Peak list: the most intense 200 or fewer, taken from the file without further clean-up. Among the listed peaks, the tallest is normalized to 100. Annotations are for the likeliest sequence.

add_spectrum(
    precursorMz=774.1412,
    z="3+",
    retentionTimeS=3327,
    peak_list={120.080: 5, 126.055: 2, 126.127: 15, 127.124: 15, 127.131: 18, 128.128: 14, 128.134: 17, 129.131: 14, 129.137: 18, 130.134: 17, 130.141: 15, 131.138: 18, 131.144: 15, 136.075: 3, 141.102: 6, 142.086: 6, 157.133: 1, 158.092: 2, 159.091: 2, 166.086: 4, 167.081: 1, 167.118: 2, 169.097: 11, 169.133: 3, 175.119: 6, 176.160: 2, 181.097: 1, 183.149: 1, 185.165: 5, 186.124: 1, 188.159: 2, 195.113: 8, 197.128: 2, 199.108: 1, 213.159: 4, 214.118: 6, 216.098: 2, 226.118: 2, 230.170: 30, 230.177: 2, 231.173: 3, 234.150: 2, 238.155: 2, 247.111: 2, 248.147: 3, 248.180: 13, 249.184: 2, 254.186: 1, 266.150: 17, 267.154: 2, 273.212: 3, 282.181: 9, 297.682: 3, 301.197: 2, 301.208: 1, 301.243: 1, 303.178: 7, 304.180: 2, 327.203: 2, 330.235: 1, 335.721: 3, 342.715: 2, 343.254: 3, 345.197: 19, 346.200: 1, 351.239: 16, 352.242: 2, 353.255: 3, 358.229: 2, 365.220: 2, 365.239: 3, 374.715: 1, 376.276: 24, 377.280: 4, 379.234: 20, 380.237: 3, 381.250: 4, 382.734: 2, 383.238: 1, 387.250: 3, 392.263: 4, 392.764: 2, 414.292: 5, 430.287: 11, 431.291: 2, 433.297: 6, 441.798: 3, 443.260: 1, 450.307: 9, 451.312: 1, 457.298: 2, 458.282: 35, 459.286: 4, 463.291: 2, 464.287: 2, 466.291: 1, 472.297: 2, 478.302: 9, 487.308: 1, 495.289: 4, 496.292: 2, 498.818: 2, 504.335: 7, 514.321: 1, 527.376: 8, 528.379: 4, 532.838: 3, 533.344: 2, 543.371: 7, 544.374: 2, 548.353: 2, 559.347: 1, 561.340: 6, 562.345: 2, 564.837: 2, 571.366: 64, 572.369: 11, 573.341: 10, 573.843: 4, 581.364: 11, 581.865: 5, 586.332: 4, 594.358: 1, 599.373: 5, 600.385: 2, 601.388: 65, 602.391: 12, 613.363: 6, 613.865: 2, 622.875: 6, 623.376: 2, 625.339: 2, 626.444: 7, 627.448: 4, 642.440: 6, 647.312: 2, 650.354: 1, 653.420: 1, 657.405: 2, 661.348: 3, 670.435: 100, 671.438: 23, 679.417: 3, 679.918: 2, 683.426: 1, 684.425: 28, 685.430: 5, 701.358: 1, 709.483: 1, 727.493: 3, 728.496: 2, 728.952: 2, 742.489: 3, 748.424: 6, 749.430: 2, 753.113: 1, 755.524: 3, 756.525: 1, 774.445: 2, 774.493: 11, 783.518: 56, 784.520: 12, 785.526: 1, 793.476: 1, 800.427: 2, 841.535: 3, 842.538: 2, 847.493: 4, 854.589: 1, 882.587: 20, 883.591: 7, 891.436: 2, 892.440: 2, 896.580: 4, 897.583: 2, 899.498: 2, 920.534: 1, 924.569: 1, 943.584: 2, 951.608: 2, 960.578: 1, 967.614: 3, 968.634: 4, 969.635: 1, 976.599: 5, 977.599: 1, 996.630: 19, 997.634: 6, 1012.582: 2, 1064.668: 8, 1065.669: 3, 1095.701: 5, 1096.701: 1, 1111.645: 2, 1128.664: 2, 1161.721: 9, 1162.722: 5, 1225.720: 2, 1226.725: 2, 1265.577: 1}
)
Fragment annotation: 670.435 [b4]; 601.388 [y3]; 571.366 [b3]; 783.518 [b5]; 458.282 [b2]; 230.170 [tag ion]; 684.425 [y4-64]; 376.276 [y1]; 671.438 [b4 isotope]; 379.234 [PPAI internal]; 882.587 [b6]; 345.197 [b1]; 996.630 [b7]; 129.137 [reporter]; 127.131 [reporter]; 131.138 [reporter]; 128.134 [reporter]; 266.150 [PPA internal]; 130.134 [reporter]; 127.124 [reporter]; 131.144 [reporter]; 130.141 [reporter]; 126.127 [reporter]; 128.128 [reporter]; 129.131 [reporter]; 784.520 [b5 isotope]; 602.391 [y3 isotope]; 169.097 [PA internal]; 430.287 [a2]; 581.364 [y9-64^2+]; 572.369 [b3 isotope]; 1161.721 [y9-64]; 282.181 [PAI internal]; 478.302 [PPAIV internal]; 1064.668 [y8-64]; 195.113 [PP internal]; 504.335 [y2]; 883.591 [b6 isotope]; 543.371 [a3]; 214.118 [VN internal]; 997.634 [b7 isotope]; 613.363 [y9^2+]; 642.440 [a4]; 141.102 [PA-28 internal]; 748.424 [y4]; 185.165 [IV-28 internal]; 685.430 [y4-64 isotope]; 581.865 [y9-64^2+ isotope]; 1095.701 [b8]; 1162.722 [y9-64 isotope]; 459.286 [b2 isotope]; 213.159 [IV internal]; 847.493 [y5]; 381.250 [PAIV internal]; 377.280 [y1 isotope]; 896.580 [y6-64]; 968.634 [a7]; 532.838 [y8-64^2+]; 967.614 [y7-64]; 1065.669 [y8-64 isotope]; 755.524 [a5]; 169.133 [VP-28 internal]; 231.173 [tag ion isotope]; 380.237 [PPAI internal isotope]; 1226.725 [y9 isotope]; 897.583 [y6-64 isotope]; 327.203 [IVN internal]; 226.118 [PQ internal]; 533.344 [y8-64^2+ isotope]; 301.197 [y3^2+]; 564.837 [y8^2+]; 342.715 [y4-64^2+]; 613.865 [y9^2+ isotope]; 749.430 [y4 isotope]; 1111.645 [y8-17]; 267.154 [PPA internal isotope]; 625.339 [PPAIVM(ox) internal]; 1225.720 [y9]; 1128.664 [y8]; 167.118 [PP-28 internal]; 197.128 [VP internal]; 544.374 [a3 isotope]; 247.111 [VM(ox) internal]; 365.220 [VPPA internal]; 431.291 [a2 isotope]; 186.124 [VN-28 internal]; 1096.701 [b8 isotope]; 854.589 [a6]; 969.635 [a7 isotope]; 785.526 [b5 2nd isotope]; 960.578 [y6]; 487.308 [y2-17]; 756.525 [a5 isotope]; 346.200 [b1 isotope]; 374.715 [y4^2+]
What it could be: {"(tmt)-DIIVIVNVPPAIVM(ox)PQK(tmt)": "confident, 99%"}
Precursor mass error: +0.5 ppm
Intensity explained: 76%
Bonds covered: 15 of 16
Source protein: Neural cell adhesion molecule 2 (Ncam2, Q6RKB3)
Location: 200-216
Species: Rattus norvegicus
Neutral mass: 2319.402 Da

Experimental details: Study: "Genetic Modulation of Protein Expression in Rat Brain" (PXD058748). organism=Rattus norvegicus. The sample: material: whole brain. Digestion of the proteins employed trypsin. Spectra were acquired by HCD fragmentation; the instrument was Orbitrap Fusion.